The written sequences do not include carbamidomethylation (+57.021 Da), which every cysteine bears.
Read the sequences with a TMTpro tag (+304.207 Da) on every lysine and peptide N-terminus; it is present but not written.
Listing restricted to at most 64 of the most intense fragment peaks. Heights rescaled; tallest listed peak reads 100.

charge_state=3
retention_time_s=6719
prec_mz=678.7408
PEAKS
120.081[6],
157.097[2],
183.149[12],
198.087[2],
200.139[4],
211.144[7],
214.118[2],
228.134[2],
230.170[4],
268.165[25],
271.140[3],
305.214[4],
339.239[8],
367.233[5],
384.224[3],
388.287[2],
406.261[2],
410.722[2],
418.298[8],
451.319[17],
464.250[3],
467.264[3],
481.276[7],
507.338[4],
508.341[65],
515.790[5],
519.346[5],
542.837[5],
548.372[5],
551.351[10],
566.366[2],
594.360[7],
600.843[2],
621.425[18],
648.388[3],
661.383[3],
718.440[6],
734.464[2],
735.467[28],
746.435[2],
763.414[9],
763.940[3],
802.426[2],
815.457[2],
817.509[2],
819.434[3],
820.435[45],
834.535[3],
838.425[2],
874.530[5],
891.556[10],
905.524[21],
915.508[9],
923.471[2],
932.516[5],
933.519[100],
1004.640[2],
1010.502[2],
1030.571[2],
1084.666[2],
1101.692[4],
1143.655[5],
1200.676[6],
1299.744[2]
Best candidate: LTEDGLPLGVNLGK [firm]
Modifications: only the fixed ones | Calculated mass: 2033.2018 Da | Backbone bonds with an ion: 13 of 13 | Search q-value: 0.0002 | Source protein: Dihydroorotate dehydrogenase (quinone), mitochondrial (DHODH, Q02127) | Species: Homo sapiens | Stretches of unproven order: none
Fragment assignments: 933.519 = b6 | 508.341 = y2 | 820.435 = b5 | 735.467 = y4 | 268.165 = internal GLP | 905.524 = a6 | 621.425 = y3 | 451.319 = y1 | 183.149 = internal LP-CO | 551.351 = y8++ | 891.556 = y6 | 763.414 = b4 | 915.508 = b6-H2O | 418.298 = b1 | 481.276 = internal PLGVN | 211.144 = internal LP | 594.360 = internal PLGVNL | 1200.676 = b9 | 718.440 = y4-NH3 | 519.346 = b2 | 542.837 = y8-NH3++ | 367.233 = internal PLGV | 1143.655 = b8 | 874.530 = y6-NH3 | 305.214 = whole tag | 1101.692 = y8 | 200.139 = internal NL-CO | 834.535 = y5 | 648.388 = b3 | 271.140 = internal GVN | 384.224 = internal LGVN | 228.134 = internal NL | 1299.744 = b10 | 1084.666 = y8-NH3 | 214.118 = internal VN | 802.426 = b5-H2O | 1004.640 = y7 | 817.509 = y5-NH3 | 1030.571 = b7 | 157.097 = internal GV

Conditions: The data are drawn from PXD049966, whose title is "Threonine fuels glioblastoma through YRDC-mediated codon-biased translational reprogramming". In terms of species, the sample is from Homo sapiens. Sample conditions: strain: GSC456; material: glioblastoma stem cells; health: glioblastoma; fraction: 04. Protease used: trypsin. Instrument used: Orbitrap Fusion Lumos. Fragmentation used: HCD.